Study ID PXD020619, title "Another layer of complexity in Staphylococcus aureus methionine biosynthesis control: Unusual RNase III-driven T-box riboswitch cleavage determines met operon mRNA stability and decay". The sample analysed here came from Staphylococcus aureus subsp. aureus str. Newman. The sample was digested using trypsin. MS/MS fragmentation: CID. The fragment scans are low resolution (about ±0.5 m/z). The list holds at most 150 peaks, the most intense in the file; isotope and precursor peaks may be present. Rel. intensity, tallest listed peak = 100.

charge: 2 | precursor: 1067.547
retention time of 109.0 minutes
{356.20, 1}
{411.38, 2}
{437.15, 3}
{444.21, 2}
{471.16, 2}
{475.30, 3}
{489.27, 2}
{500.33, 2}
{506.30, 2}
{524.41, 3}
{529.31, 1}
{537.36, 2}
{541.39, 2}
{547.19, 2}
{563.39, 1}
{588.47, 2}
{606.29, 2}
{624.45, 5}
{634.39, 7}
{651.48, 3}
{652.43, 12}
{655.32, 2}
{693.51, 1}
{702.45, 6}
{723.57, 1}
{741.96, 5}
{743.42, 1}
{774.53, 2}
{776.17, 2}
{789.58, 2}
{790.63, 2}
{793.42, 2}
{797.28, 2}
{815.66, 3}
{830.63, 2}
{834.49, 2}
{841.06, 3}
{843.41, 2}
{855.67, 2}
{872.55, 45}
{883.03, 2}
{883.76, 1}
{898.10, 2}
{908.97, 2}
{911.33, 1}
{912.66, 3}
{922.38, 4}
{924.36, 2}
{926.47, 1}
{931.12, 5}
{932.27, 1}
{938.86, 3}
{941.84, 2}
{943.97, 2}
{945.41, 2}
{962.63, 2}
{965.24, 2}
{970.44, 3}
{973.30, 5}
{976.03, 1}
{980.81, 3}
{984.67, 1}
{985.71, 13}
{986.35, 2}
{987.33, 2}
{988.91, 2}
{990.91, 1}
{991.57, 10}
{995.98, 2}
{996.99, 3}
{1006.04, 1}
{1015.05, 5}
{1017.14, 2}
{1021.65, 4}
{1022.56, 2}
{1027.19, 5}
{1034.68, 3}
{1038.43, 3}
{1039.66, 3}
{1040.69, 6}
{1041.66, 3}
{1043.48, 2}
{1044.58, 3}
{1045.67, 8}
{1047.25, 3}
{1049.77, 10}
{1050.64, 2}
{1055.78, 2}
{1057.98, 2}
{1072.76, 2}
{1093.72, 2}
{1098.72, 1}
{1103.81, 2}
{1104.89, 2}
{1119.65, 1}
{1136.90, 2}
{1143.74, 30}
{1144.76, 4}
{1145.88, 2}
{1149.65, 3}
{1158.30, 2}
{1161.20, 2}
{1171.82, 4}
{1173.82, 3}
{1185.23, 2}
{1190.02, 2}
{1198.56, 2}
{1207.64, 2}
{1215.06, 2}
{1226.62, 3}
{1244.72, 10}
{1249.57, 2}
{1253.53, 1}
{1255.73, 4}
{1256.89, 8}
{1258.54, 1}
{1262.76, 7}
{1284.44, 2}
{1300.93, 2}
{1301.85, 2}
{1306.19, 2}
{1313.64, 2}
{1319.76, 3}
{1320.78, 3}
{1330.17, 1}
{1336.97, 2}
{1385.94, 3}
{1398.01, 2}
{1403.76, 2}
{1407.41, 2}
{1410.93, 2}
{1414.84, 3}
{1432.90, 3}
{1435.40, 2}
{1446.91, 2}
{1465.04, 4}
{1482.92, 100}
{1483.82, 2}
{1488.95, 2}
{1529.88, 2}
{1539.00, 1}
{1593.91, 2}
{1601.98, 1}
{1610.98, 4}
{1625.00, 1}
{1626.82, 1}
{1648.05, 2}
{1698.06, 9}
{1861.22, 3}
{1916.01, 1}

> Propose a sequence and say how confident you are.
C(+57.02)IYSQPEIASIGLNIEQAK, high

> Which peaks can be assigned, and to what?
  437.15 b3
  475.30 y4
  524.41 b4
  624.45 a5
  634.39 b5-18
  652.43 b5
  702.45 y6
  815.66 y7
  872.55 y8
  931.12 y17(2+)
  985.71 y9
  991.57 b8
  1044.58 b9-18
  1045.67 b9-17
  1143.74 y11
  1144.76 y11 M+1
  1149.65 b10
  1244.72 b11-18
  1256.89 y12
  1262.76 b11
  1301.85 b12-18
  1319.76 b12
  1320.78 b12 M+1
  1385.94 y13
  1414.84 b13-18
  1432.90 b13
  1482.92 y14
  1483.82 y14 M+1
  1610.98 y15
  1698.06 y16
  1861.22 y17

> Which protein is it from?
Dihydrolipoyl dehydrogenase (lpdA, A0A0H3K8R2), residues 355 to 373.